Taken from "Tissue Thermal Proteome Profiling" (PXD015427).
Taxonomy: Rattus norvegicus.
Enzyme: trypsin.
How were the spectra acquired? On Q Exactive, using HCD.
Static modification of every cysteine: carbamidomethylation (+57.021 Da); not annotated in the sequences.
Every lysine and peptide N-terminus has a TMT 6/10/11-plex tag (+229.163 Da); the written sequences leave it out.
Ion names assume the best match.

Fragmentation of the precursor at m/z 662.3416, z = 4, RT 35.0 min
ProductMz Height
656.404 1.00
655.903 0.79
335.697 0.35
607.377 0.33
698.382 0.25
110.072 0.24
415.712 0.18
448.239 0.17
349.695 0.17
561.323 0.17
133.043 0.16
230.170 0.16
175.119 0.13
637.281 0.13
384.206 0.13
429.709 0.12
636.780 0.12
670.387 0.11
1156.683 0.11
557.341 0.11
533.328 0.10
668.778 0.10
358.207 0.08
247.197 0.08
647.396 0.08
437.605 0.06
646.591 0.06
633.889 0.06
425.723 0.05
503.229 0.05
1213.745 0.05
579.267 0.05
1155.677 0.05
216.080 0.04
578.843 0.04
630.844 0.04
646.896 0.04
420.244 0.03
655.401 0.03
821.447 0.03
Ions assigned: 175.119: y1 +R; 557.341: y5; 1213.745: y9; 607.377: y9++; 655.903: y10++ +P; 437.605: y10+++; 821.447: y13++ +TDD; 448.239: b1 +W[Dioxidation]; 561.323: b2 +L; 698.382: b3 +H; 349.695: b3++; 429.709: b4++ +C; 503.229: b5++ +M[Oxidation]; 668.778: b8++ +TDD; 646.896: y10-H2O++; 647.396: y10-NH3++; 420.244: a1; 533.328: a2; 670.387: a3; 110.072: immonium H; 133.043: immonium C(cam); 230.170: tag ion; 656.404: y10++ 13C
Call: W[Dioxidation]LHCM[Oxidation]TDDPPTTKPLTAR
How sure: 0.90
Formula: C109[13C]8H186N28[15N]2O35S2; Error: +1.0 ppm; Bond coverage: 9 of 17